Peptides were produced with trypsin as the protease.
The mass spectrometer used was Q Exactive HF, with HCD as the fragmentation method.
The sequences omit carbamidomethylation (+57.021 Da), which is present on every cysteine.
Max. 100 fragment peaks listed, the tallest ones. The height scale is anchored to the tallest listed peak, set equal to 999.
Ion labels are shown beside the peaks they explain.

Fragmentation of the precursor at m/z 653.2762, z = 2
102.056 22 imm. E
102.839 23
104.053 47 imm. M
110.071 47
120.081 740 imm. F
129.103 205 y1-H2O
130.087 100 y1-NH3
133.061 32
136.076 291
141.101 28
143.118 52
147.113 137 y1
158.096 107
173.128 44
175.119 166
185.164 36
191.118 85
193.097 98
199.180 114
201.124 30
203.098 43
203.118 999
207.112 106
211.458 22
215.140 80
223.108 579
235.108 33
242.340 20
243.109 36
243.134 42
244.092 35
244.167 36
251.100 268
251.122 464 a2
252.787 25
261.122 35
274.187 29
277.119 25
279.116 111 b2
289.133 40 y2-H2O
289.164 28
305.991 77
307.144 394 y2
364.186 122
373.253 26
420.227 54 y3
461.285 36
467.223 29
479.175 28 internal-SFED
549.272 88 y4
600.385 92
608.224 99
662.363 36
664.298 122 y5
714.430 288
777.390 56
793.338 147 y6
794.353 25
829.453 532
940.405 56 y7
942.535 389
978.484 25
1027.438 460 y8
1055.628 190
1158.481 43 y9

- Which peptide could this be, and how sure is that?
  - FMSFEDEICK - 0.99

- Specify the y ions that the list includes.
  y1, y2, y3, y4, y5, y6, y7, y8 and y9.

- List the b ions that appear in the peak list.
  b2.

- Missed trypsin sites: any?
  The peptide contains none.